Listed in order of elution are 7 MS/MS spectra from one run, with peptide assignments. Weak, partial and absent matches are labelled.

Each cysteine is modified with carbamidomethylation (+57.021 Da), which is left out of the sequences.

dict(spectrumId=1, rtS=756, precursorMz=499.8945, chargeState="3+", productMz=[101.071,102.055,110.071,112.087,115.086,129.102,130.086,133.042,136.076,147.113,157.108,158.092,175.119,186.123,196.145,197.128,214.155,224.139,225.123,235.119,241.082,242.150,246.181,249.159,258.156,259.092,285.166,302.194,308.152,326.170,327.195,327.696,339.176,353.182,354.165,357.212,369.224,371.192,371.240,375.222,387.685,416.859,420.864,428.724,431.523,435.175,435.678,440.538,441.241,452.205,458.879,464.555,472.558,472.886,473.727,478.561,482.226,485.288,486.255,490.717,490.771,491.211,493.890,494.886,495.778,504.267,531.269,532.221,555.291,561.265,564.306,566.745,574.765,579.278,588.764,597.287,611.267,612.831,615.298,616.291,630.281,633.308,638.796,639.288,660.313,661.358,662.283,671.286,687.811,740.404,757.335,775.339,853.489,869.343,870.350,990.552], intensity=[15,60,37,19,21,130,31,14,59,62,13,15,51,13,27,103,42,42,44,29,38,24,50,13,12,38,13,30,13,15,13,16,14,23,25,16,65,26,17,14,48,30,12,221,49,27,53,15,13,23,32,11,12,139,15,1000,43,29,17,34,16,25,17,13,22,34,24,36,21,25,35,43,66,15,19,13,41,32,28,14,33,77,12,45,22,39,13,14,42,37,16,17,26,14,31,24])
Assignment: RQW(diox)RDECLM(ox)R
Probability correct: 0.40
Next best: another sequence or form - 0.60
Matched peaks:
| m/z | ion |
|---|---|
| 101.071 | imm(Q) |
| 102.055 | imm(E) |
| 112.087 | imm(R-NH3) |
| 133.042 | imm(C(cam)) |
| 157.108 | y1-H2O |
| 158.092 | y1-NH3 |
| 175.119 | y1 |
| 258.156 | y2-CH4SO |
| 285.166 | b2 |
| 371.240 | y3-CH4SO |
| 387.685 | b5++ |
| 452.205 | b6++ |
| 478.561 | precursor-CH4SO+++ |
| 493.890 | precursor-H2O+++ |
| 531.269 | y4-CH4SO |
| 532.221 | b7++ |
| 588.764 | b8++ |
| 639.288 | y9-CH4SO++ |
| 660.313 | y5-CH4SO |
| 662.283 | b9++ |
| 671.286 | y9++ |
| 757.335 | b5-NH3 |
| 775.339 | y6-CH4SO |

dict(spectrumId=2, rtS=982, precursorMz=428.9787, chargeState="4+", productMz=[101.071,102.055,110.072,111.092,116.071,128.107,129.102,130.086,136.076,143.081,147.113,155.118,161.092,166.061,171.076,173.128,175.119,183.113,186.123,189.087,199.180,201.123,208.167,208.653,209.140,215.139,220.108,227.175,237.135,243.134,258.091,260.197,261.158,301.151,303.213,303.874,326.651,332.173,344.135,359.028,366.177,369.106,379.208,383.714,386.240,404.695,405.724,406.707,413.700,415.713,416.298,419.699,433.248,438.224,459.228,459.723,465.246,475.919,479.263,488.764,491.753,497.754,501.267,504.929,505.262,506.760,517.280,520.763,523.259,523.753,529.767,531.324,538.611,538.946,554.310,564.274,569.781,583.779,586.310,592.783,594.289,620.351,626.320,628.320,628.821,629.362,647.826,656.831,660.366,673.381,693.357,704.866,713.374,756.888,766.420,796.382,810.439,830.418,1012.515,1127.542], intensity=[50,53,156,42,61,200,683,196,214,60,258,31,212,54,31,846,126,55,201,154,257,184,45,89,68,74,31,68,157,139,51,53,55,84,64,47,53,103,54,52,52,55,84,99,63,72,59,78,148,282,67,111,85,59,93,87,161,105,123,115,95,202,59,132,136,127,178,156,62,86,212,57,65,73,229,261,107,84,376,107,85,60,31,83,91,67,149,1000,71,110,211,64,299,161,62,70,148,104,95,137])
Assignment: VTSLGKDW(ox)HRPCLK
Probability correct: 0.90
Matched peaks:
| m/z | ion |
|---|---|
| 110.072 | imm(H) |
| 129.102 | y1-H2O |
| 130.086 | y1-NH3 |
| 147.113 | y1 |
| 173.128 | a2 |
| 183.113 | b2-H2O |
| 201.123 | b2 |
| 260.197 | y2 |
| 301.151 | int(GKD) |
| 386.240 | int(SLGK) |
| 405.724 | y6++ |
| 438.224 | y10+++ |
| 475.919 | y11+++ |
| 504.929 | y12+++ |
| 505.262 | y12+++ 13C |
| 506.760 | y7++ |
| 517.280 | y4 |
| 520.763 | b9++ |
| 538.611 | y13+++ |
| 538.946 | y13+++ 13C |
| 564.274 | y8++ |
| 628.320 | y9++ |
| 628.821 | y9++ 13C |
| 647.826 | y10-H2O++ |
| 656.831 | y10++ |
| 673.381 | y5 |
| 704.866 | y11-NH3++ |
| 713.374 | y11++ |
| 756.888 | y12++ |
| 810.439 | y6 |
| 1012.515 | y7 |
| 1127.542 | y8 |

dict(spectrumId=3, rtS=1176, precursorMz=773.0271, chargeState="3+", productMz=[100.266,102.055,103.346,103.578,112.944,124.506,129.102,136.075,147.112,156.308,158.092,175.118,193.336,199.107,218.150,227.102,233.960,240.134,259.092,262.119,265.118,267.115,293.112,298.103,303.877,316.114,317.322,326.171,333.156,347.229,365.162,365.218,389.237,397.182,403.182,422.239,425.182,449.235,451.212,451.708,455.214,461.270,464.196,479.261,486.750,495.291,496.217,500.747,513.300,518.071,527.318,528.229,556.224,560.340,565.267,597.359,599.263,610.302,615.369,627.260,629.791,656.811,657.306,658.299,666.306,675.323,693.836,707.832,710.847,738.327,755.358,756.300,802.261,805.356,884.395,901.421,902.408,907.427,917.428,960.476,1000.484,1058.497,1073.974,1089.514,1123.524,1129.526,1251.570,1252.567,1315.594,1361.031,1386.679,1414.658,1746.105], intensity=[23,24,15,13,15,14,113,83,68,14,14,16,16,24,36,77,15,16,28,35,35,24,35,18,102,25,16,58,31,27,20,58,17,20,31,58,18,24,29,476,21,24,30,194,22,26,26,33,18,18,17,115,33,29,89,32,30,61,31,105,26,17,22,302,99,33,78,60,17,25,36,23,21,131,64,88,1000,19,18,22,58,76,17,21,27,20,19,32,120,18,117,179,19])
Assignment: RKECTPEVEEGVPPTSDEEK via the M+1 peak
Probability correct: 0.90
Matched peaks:
| m/z | ion |
|---|---|
| 102.055 | imm(E) |
| 129.102 | y1-H2O |
| 147.112 | y1 |
| 199.107 | int(TP) |
| 227.102 | int(PE) |
| 259.092 | int(EE) |
| 298.103 | int(EEG-H2O) |
| 316.114 | int(EEG) |
| 326.171 | int(PEV) |
| 403.182 | y7++ |
| 451.212 | b7++ |
| 451.708 | y8++ |
| 455.214 | int(PEVE) |
| 500.747 | b8++ |
| 565.267 | b9++ |
| 627.260 | int(PPTSDE) |
| 629.791 | b10++ |
| 657.306 | b5-H2O |
| 658.299 | b11++ |
| 675.323 | b5 |
| 707.832 | b12++ |
| 805.356 | y7 |
| 884.395 | b7-NH3 |
| 901.421 | b7 |
| 902.408 | y8 |
| 1000.484 | b8 |
| 1058.497 | y10 |
| 1129.526 | b9 |
| 1315.594 | b11 |
| 1414.658 | b12 |

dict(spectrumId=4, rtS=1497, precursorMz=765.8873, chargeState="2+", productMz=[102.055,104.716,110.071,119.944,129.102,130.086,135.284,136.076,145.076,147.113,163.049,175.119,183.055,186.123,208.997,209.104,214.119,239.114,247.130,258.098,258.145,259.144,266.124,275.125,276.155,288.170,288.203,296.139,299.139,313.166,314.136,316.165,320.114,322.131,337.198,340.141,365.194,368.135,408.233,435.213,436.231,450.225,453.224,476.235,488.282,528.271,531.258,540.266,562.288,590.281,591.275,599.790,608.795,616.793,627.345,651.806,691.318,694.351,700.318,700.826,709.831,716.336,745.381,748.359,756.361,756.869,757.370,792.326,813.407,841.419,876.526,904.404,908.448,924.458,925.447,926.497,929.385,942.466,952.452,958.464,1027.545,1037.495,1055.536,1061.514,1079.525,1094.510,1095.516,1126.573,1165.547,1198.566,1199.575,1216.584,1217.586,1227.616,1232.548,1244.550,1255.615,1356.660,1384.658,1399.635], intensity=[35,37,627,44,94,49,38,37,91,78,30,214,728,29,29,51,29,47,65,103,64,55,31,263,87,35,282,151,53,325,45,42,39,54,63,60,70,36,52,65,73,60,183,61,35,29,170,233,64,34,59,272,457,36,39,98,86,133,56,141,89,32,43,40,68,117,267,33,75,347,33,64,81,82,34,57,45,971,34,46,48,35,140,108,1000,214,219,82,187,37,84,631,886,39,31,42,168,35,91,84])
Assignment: VRELEGELEAEQ(deam)K
Probability correct: 0.75
Next best: another sequence or form - 0.25
Matched peaks:
| m/z | ion |
|---|---|
| 102.055 | imm(E) |
| 129.102 | y1-H2O |
| 130.086 | y1-NH3 |
| 147.113 | y1 |
| 258.145 | y2-H2O |
| 276.155 | y2 |
| 476.235 | y4 |
| 528.271 | b9++ |
| 627.345 | b5 |
| 757.370 | precursor-NH3++ |
| 813.407 | b7 |
| 926.497 | b8 |
| 1027.545 | a9 |
| 1055.536 | b9 |
| 1126.573 | b10 |
| 1227.616 | a11 |
| 1255.615 | b11 |
| 1356.660 | a12 |
| 1384.658 | b12 |

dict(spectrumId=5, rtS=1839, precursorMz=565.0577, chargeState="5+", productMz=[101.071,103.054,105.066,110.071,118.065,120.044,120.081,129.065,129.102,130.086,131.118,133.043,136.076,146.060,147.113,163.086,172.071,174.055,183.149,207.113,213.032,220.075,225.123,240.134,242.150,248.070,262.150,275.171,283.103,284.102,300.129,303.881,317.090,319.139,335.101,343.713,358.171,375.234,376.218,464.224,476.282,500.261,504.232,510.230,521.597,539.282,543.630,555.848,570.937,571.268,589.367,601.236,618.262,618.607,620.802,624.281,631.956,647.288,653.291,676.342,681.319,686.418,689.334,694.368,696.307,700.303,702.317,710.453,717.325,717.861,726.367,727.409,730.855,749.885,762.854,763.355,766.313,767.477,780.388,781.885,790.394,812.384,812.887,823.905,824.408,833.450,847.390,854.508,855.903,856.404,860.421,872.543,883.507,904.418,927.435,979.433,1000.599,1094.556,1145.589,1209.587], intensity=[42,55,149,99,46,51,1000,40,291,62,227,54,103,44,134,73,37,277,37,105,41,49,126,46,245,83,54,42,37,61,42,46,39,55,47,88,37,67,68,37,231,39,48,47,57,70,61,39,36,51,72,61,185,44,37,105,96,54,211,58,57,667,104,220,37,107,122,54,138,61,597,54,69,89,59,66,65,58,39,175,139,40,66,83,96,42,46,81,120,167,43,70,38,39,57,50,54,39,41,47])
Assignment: W(kyn)QQGNVFSCSVM(ox)HEALHNHYTQK
Probability correct: 0.90
Matched peaks:
| m/z | ion |
|---|---|
| 101.071 | imm(Q) |
| 110.071 | imm(H) |
| 120.081 | imm(F) |
| 129.102 | y1-H2O |
| 130.086 | y1-NH3 |
| 133.043 | imm(C(cam)) |
| 136.076 | imm(Y) |
| 147.113 | y1 |
| 163.086 | a1 |
| 275.171 | y2 |
| 300.129 | int(QGN) |
| 317.090 | int(SCS-H2O) |
| 319.139 | b2 |
| 335.101 | int(SCS) |
| 376.218 | y3 |
| 464.224 | y7++ |
| 539.282 | y4 |
| 570.937 | y14+++ |
| 571.268 | y14+++ 13C |
| 601.236 | b5-NH3 |
| 618.262 | b5 |
| 620.802 | y10++ |
| 624.281 | y15+++ |
| 653.291 | y16+++ |
| 676.342 | y5 |
| 689.334 | y11++ |
| 700.303 | b6-NH3 |
| 702.317 | y17+++ |
| 717.325 | b6 |
| 730.855 | y12-CH4SO++ |
| 762.854 | y12++ |
| 763.355 | y12++ 13C |
| 780.388 | y13-CH4SO++ |
| 812.384 | y13++ |
| 812.887 | y13++ 13C |
| 823.905 | y14-CH4SO++ |
| 824.408 | y14-CH4SO++ 13C |
| 855.903 | y14++ |
| 856.404 | y14++ 13C |
| 927.435 | y7 |
| 979.433 | y16++ |

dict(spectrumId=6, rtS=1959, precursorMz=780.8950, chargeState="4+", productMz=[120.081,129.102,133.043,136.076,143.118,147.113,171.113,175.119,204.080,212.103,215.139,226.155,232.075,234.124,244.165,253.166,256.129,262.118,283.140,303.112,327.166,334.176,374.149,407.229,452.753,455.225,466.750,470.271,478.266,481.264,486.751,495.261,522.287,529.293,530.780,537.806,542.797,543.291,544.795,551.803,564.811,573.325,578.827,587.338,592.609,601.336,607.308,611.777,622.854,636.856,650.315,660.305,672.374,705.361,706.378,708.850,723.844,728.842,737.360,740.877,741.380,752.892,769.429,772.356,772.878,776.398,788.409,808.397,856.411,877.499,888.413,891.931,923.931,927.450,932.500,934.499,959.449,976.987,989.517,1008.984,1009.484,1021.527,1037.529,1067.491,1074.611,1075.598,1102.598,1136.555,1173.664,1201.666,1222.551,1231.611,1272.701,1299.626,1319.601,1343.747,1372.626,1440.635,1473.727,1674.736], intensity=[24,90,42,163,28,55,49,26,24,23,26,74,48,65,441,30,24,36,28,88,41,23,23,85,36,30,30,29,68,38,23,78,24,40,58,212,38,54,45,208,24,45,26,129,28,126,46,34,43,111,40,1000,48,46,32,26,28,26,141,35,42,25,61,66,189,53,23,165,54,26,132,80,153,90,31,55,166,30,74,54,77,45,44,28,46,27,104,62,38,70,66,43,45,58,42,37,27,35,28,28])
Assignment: LRKEGGQYGLVAACAAGGQGHAM(ox)IVEAYPK via the M+2 peak
Probability correct: 0.99
Matched peaks:
| m/z | ion |
|---|---|
| 129.102 | y1-H2O |
| 133.043 | imm(C(cam)) |
| 136.076 | imm(Y) |
| 143.118 | int(GL-CO) |
| 147.113 | y1 |
| 171.113 | int(GL) |
| 204.080 | int(AC-CO) |
| 226.155 | y2-H2O |
| 232.075 | int(AC) |
| 244.165 | y2 |
| 253.166 | b2-NH3 |
| 303.112 | int(AAC) |
| 334.176 | int(YGL) |
| 374.149 | int(AACA) |
| 407.229 | y3 |
| 466.750 | b8++ |
| 478.266 | y4 |
| 486.751 | b9-NH3++ |
| 495.261 | b9++ |
| 542.797 | b10-H2O++ |
| 543.291 | b10-NH3++ |
| 551.803 | b10++ |
| 592.609 | y17+++ |
| 601.336 | b11++ |
| 607.308 | y5 |
| 636.856 | b12++ |
| 672.374 | b13++ |
| 705.361 | y14-CH4SO++ |
| 706.378 | y6 |
| 708.850 | y13++ |
| 728.842 | y14-NH3++ |
| 737.360 | y14++ |
| 740.877 | y15-CH4SO++ |
| 741.380 | y15-CH4SO++ 13C |
| 769.429 | b7 |
| 772.878 | y15++ |
| 776.398 | y16-CH4SO++ |
| 808.397 | y16++ |
| 856.411 | y17-CH4SO++ |
| 888.413 | y17++ |
| 891.931 | y18-CH4SO++ |
| 923.931 | y18++ |
| 927.450 | y19-CH4SO++ |
| 932.500 | b8 |
| 959.449 | y19++ |
| 976.987 | y20-CH4SO++ |
| 989.517 | b9 |
| 1008.984 | y20++ |
| 1009.484 | y20++ 13C |
| 1037.529 | y9 |
| 1102.598 | b10 |
| 1173.664 | a11 |
| 1201.666 | b11 |
| 1231.611 | y11 |
| 1272.701 | b12 |
| 1343.747 | b13 |

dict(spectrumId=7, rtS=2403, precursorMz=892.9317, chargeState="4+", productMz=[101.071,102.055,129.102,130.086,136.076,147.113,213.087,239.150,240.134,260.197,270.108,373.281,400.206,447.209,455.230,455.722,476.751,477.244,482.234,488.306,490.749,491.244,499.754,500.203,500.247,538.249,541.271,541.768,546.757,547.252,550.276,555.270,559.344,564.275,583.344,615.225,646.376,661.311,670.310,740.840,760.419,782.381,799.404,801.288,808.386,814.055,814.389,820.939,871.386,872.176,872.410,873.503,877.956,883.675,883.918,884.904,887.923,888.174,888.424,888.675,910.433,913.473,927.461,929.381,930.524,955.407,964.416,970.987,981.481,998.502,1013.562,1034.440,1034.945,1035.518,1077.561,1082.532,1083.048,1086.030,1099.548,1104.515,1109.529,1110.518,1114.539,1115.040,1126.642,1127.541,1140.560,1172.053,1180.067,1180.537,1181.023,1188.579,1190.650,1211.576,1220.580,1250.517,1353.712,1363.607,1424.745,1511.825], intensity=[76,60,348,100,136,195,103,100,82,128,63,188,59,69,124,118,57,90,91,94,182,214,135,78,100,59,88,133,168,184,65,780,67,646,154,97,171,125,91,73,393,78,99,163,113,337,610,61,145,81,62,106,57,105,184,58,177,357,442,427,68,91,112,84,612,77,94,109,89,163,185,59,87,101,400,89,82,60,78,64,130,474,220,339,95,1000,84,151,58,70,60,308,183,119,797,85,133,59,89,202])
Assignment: unknown

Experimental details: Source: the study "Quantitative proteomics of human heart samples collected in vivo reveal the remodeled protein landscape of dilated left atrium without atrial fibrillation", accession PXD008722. Sample organism: Homo sapiens. Recorded for this sample: material: right atrium biopsy; clinical group: mitral valve regurgitation; fraction: 5. Digestion was done with trypsin. Precursors were fragmented using HCD; instrument: Q Exactive.